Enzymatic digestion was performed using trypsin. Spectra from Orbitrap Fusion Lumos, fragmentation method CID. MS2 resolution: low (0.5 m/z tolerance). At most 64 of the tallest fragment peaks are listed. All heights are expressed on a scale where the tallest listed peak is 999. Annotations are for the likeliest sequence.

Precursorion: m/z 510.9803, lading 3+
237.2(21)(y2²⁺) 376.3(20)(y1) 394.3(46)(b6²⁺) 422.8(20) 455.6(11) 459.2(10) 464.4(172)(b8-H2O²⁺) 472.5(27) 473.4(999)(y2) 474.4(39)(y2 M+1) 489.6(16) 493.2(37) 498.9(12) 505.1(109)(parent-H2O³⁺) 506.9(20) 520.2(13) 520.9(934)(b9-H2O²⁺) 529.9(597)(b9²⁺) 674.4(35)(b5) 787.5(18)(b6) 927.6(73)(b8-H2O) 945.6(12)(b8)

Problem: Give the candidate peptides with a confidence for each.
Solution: (+229.16)-ASSQALGTIPK(+229.16) (firm, 99%)

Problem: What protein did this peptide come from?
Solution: Microspherule protein 1 (MCRS1, Q96EZ8), residues 34 to 44.

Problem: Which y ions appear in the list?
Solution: y1 and y2.

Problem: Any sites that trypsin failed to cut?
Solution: There are none.

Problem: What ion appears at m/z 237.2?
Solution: Assignment for m/z 237.2: y2²⁺, i.e. the last 2 residues (PK), charge 2+.